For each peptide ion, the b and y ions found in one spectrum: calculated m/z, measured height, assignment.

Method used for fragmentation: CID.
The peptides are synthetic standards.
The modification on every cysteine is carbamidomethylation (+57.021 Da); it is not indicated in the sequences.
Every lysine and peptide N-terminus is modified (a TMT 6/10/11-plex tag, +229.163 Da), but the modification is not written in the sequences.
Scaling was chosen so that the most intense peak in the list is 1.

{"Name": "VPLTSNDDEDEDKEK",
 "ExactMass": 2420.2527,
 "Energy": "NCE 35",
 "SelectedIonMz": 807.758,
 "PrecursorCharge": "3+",
 "msms": [[329.239,0.250,"b1"],[376.276,0.080,"y1"],[431.792,0.320,"y3(2+)"],[489.305,0.060,"y4(2+)"],[505.318,0.040,"y2"],[539.375,0.030,"b3"],[553.827,0.240,"y5(2+)"],[611.340,0.080,"y6(2+)"],[640.423,0.020,"b4"],[675.861,0.190,"y7(2+)"],[727.455,0.020,"b5"],[733.375,0.270,"y8(2+)"],[790.888,0.060,"y9(2+)"],[847.910,0.030,"y10(2+)"],[862.576,0.090,"y3"],[891.426,0.070,"y11(2+)"],[941.950,0.090,"y12(2+)"],[956.525,0.090,"b7"],[958.978,0.020,"b13(2+)"],[977.603,0.020,"y4"],[998.492,0.010,"y13(2+)"],[1023.499,0.090,"b14(2+)"],[1047.018,1.000,"y14(2+)"],[1071.552,0.090,"b8"],[1106.646,0.040,"y5"],[1200.595,0.020,"b9"],[1221.673,0.020,"y6"],[1315.621,0.090,"b10"],[1350.715,0.030,"y7"],[1465.742,0.020,"y8"],[1559.691,0.100,"b12"]]}

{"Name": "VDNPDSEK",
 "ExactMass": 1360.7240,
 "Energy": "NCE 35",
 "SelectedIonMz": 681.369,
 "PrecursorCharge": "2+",
 "msms": [[329.239,0.120,"b1"],[376.276,0.270,"y1"],[402.719,0.010,"y5(2+)"],[444.266,1.000,"b2"],[459.740,0.030,"y6(2+)"],[505.318,0.030,"y2"],[517.254,0.030,"y7(2+)"],[558.308,0.290,"b3"],[592.350,0.960,"y3"],[655.361,0.160,"b4"],[707.377,0.020,"y4"],[770.388,0.850,"b5"],[804.430,0.360,"y5"],[857.420,0.070,"b6"],[918.473,0.650,"y6"],[986.463,0.210,"b7"],[1033.500,0.230,"y7"]]}

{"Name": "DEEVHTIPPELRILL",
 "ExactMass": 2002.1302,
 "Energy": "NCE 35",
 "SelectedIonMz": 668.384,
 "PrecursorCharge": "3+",
 "msms": [[345.197,0.020,"b1"],[420.208,0.160,"b5(2+)"],[427.279,0.040,"y7(2+)"],[470.732,0.340,"b6(2+)"],[474.240,0.010,"b2"],[475.805,0.390,"y8(2+)"],[514.371,0.010,"y4"],[527.274,0.210,"b7(2+)"],[575.801,0.030,"b8(2+)"],[603.282,0.190,"b3"],[624.327,0.120,"b9(2+)"],[627.455,0.070,"y5"],[651.401,0.010,"y11(2+)"],[688.848,0.030,"b10(2+)"],[700.935,0.050,"y12(2+)"],[702.351,0.140,"b4"],[756.498,0.020,"y6"],[829.977,0.020,"y14(2+)"],[839.410,0.030,"b5"],[853.551,0.120,"y7"],[936.525,0.010,"b14(2+)"],[940.457,0.020,"b6"],[950.603,1.000,"y8"],[1053.541,0.140,"b7"],[1063.687,0.050,"y9"],[1164.735,0.030,"y10"]]}

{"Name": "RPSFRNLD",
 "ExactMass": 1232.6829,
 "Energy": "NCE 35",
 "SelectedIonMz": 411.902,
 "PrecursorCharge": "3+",
 "msms": [[134.045,0.190,"y1"],[193.639,0.333,"b1(2+)"],[242.166,0.095,"b2(2+)"],[247.129,0.190,"y2"],[285.682,0.095,"b3(2+)"],[332.674,1.000,"y5(2+)"],[361.172,0.333,"y3"],[376.190,0.048,"y6(2+)"],[386.271,0.333,"b1"],[424.717,0.143,"y7(2+)"],[437.266,0.333,"b5(2+)"],[494.288,0.428,"b6(2+)"],[517.273,0.190,"y4"],[664.341,0.190,"y5"],[751.373,0.095,"y6"],[848.426,0.190,"y7"]]}

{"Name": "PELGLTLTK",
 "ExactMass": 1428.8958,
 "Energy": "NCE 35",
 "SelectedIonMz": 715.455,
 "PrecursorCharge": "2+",
 "msms": [[376.276,0.470,"y1"],[456.266,0.850,"b2"],[477.323,0.420,"y2"],[487.826,0.010,"y7(2+)"],[569.350,0.510,"b3"],[590.407,0.280,"y3"],[626.371,0.470,"b4"],[691.455,0.630,"y4"],[739.455,0.410,"b5"],[804.539,0.230,"y5"],[840.503,0.280,"b6"],[861.561,1.000,"y6"],[953.587,0.210,"b7"],[974.645,0.630,"y7"],[1054.635,0.280,"b8"],[1103.687,0.070,"y8"]]}

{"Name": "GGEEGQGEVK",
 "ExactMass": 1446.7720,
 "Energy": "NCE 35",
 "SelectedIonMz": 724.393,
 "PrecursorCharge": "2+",
 "msms": [[287.192,0.040,"b1"],[344.213,0.110,"b2"],[376.276,0.730,"y1"],[395.237,0.010,"y5(2+)"],[473.256,0.760,"b3"],[475.344,0.670,"y2"],[581.301,0.040,"y9(2+)"],[602.298,0.660,"b4"],[604.387,0.320,"y3"],[659.320,0.240,"b5"],[661.408,0.560,"y4"],[787.378,0.370,"b6"],[789.467,0.100,"y5"],[844.400,0.130,"b7"],[846.488,0.880,"y6"],[973.442,1.000,"b8"],[975.531,0.410,"y7"],[1072.511,0.770,"b9"],[1104.573,0.090,"y8"],[1161.595,0.180,"y9"]]}

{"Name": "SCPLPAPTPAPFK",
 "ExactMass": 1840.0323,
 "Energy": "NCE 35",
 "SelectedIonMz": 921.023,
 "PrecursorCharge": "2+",
 "msms": [[317.202,0.030,"b1"],[376.276,0.270,"y1"],[445.271,0.020,"y6(2+)"],[477.233,0.320,"b2"],[493.797,0.040,"y7(2+)"],[523.344,0.040,"y2"],[529.316,0.030,"y8(2+)"],[574.286,0.090,"b3"],[577.842,0.080,"y9(2+)"],[620.397,0.660,"y3"],[634.384,0.020,"y10(2+)"],[682.911,0.070,"y11(2+)"],[687.370,0.880,"b4"],[691.434,0.060,"y4"],[762.926,0.160,"y12(2+)"],[784.422,0.070,"b5"],[788.487,0.700,"y5"],[855.460,0.630,"b6"],[889.534,0.800,"y6"],[952.512,0.040,"b7"],[986.587,0.670,"y7"],[1053.560,0.310,"b8"],[1057.624,0.110,"y8"],[1150.613,0.060,"b9"],[1154.677,1.000,"y9"],[1221.650,0.370,"b10"],[1267.761,0.020,"y10"],[1364.814,0.340,"y11"],[1465.771,0.140,"b12"],[1524.845,0.030,"y12"]]}

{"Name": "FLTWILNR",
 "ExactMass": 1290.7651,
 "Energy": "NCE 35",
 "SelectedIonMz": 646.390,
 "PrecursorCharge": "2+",
 "msms": [[258.169,0.010,"y4(2+)"],[289.162,0.070,"y2"],[351.208,0.020,"y5(2+)"],[377.239,0.630,"b1"],[401.732,0.030,"y6(2+)"],[402.246,0.120,"y3"],[458.274,0.020,"y7(2+)"],[490.323,0.480,"b2"],[515.330,0.180,"y4"],[591.370,0.430,"b3"],[701.409,0.370,"y5"],[777.450,0.660,"b4"],[802.457,0.680,"y6"],[890.534,1.000,"b5"],[915.541,0.860,"y7"],[1003.618,0.460,"b6"],[1117.661,0.370,"b7"]]}

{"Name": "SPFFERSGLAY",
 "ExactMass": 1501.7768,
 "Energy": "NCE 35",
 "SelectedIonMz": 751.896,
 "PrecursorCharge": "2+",
 "msms": [[253.118,0.030,"y2"],[317.202,0.440,"b1"],[414.255,0.010,"b2"],[497.271,0.100,"b6(2+)"],[510.256,0.010,"y5"],[540.787,0.060,"b7(2+)"],[545.272,0.010,"y9(2+)"],[561.323,0.150,"b3"],[569.298,0.080,"b8(2+)"],[593.798,0.020,"y10(2+)"],[625.840,0.330,"b9(2+)"],[661.359,0.700,"b10(2+)"],[666.357,0.310,"y6"],[708.392,0.150,"b4"],[795.400,0.050,"y7"],[837.434,0.290,"b5"],[942.468,0.090,"y8"],[993.536,0.010,"b6"],[1089.536,0.050,"y9"],[1137.589,0.010,"b8"],[1186.589,1.000,"y10"],[1250.673,0.020,"b9"],[1321.710,0.020,"b10"]]}

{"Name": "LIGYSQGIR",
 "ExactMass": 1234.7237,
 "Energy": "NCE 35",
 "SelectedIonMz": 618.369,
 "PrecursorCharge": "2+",
 "msms": [[175.119,0.040,"y1"],[288.203,0.020,"y2"],[343.254,0.780,"b1"],[345.224,0.070,"y3"],[456.338,0.500,"b2"],[473.283,0.060,"y4"],[513.360,0.230,"b3"],[560.315,0.120,"y5"],[676.423,0.290,"b4"],[723.378,0.100,"y6"],[763.455,0.200,"b5"],[780.400,0.850,"y7"],[891.514,0.190,"b6"],[893.484,1.000,"y8"],[948.535,0.440,"b7"],[1061.619,0.290,"b8"]]}

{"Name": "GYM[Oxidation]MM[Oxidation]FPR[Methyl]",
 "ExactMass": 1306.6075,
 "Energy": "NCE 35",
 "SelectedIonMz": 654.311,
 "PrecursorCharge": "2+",
 "msms": [[189.135,0.040,"y1"],[286.187,0.200,"y2"],[287.192,0.110,"b1"],[429.687,0.020,"y6(2+)"],[433.256,0.090,"y3"],[450.255,0.170,"b2"],[511.219,0.030,"y7(2+)"],[580.291,0.190,"y4"],[597.290,0.220,"b3"],[711.332,0.100,"y5"],[728.331,0.180,"b4"],[858.367,0.080,"y6"],[875.366,0.460,"b5"],[1021.430,0.120,"y7"],[1022.435,1.000,"b6"],[1119.487,0.190,"b7"]]}

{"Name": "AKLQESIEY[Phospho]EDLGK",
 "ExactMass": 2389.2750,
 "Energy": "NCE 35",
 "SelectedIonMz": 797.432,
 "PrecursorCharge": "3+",
 "msms": [[301.207,0.020,"b1"],[329.736,0.040,"b2(2+)"],[376.276,0.140,"y1"],[386.278,0.050,"b3(2+)"],[433.297,0.310,"y2"],[450.308,0.100,"b4(2+)"],[514.829,0.250,"b5(2+)"],[546.381,0.520,"y3"],[558.345,0.450,"b6(2+)"],[614.887,0.340,"b7(2+)"],[638.307,0.010,"y8(2+)"],[658.465,0.070,"b2"],[661.408,0.230,"y4"],[679.408,0.640,"b8(2+)"],[681.823,0.010,"y9(2+)"],[746.344,0.040,"y10(2+)"],[771.549,0.190,"b3"],[790.451,0.060,"y5"],[800.923,0.050,"b9(2+)"],[865.444,0.280,"b10(2+)"],[866.916,0.050,"y12(2+)"],[899.608,0.050,"b4"],[922.958,1.000,"b11(2+)"],[979.500,0.280,"b12(2+)"],[1008.011,0.070,"b13(2+)"],[1028.651,0.050,"b5"],[1033.480,0.190,"y6"],[1045.545,0.050,"y13(2+)"],[1115.682,0.040,"b6"],[1162.523,0.060,"y7"],[1228.767,0.040,"b7"],[1275.607,0.040,"y8"],[1357.809,0.010,"b8"],[1362.639,0.060,"y9"]]}